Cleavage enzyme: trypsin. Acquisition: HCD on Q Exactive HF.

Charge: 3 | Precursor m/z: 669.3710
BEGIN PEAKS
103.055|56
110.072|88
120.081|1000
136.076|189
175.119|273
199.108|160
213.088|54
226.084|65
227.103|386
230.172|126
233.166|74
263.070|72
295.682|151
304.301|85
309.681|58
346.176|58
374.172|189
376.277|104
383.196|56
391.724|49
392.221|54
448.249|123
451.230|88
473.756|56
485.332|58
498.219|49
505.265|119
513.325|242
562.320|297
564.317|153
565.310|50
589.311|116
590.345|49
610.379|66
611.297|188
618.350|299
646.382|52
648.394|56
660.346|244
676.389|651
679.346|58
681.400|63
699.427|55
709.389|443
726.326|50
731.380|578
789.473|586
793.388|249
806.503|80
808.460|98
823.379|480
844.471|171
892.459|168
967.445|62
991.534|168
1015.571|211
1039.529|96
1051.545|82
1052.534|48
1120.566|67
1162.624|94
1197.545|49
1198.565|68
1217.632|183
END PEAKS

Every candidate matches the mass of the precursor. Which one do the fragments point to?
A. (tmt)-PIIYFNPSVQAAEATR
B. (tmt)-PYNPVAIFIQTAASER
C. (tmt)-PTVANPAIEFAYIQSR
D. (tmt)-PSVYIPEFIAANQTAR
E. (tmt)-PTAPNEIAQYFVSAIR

(tmt)-PSVYIPEFIAANQTAR, option D. Ion types: b and y; matched: 1 for A, 1 for B, 1 for C, 13 for D and 1 for E.

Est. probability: 99%
Fragment assignments: 120.081 F immonium, 136.076 Y immonium, 175.119 y1, 199.108 PE-CO internal, 227.103 PE internal, 230.172 cleaved tag, 374.172 PEF internal, 485.332 a3, 513.325 b3, 589.311 y5, 648.394 a4, 660.346 y6, 676.389 b4, 731.380 y7, 789.473 b5, 844.471 y8, 991.534 y9, 1015.571 b7, 1120.566 y10, 1162.624 b8, 1217.632 y11